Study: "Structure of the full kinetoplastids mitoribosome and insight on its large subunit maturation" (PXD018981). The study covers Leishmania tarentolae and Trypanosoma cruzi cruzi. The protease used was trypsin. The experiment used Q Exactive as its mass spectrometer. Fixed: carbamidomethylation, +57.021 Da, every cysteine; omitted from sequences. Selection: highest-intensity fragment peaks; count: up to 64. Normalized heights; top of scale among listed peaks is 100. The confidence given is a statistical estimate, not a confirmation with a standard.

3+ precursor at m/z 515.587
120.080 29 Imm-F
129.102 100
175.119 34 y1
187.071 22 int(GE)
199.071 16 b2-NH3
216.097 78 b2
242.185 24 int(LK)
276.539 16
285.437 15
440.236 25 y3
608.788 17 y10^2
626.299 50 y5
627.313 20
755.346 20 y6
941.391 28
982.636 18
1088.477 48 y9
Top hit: SQLKFGEEGEQHR (confidence 99%)
Molecular formula: C65H101N21O23
Monoisotopic mass: 1543.7379 Da
Explained intensity: 65%
Bonds covered: 7 of 12
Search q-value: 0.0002
Protein's organism: Trypanosoma cruzi
Measured neutral mass: 1543.739 Da
Order not shown by the fragments: S1-Q2, F5-E7, G9-E10, Q11-H12